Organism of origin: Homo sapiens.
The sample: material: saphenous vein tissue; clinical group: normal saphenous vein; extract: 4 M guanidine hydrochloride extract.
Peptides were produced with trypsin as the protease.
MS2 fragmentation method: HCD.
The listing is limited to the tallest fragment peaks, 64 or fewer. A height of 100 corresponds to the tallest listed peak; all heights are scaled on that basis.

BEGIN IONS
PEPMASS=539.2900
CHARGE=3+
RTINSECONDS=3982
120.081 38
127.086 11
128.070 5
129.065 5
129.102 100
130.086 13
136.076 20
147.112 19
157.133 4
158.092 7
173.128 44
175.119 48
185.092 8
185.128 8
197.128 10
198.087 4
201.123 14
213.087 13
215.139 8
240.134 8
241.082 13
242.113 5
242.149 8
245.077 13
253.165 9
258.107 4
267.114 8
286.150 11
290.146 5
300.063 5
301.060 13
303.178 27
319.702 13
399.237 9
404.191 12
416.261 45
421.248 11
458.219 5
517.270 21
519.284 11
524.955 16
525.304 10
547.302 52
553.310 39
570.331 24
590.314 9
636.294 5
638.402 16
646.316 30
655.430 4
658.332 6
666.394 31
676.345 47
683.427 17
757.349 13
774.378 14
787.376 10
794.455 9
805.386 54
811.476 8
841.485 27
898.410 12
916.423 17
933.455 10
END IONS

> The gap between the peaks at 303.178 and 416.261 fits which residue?
Peak-to-peak difference 113.083; matches leucine or isoleucine (L/I), residue mass 113.084.

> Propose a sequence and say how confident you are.
[+43.0058]-LREKLQEEMLQR
Confidence: 95%

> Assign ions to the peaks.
[(129.102, "a1"), (158.092, "y1-NH3"), (175.119, "y1"), (242.149, "internal LQ"), (258.107, "internal QE"), (286.150, "y2-NH3"), (303.178, "y2"), (399.237, "y3-NH3"), (416.261, "y3"), (458.219, "y7-H2O^2+"), (547.302, "y4"), (553.310, "b4-NH3"), (570.331, "b4"), (658.332, "y5-H2O"), (666.394, "b5-NH3"), (676.345, "y5"), (787.376, "y6-H2O"), (794.455, "b6-NH3"), (805.386, "y6"), (811.476, "b6"), (916.423, "y7-NH3")]

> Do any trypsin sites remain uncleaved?
Missed sites: 2, after R2 and K4.

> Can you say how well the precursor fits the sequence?
Theoretical m/z 539.2910; mass error -1.9 ppm.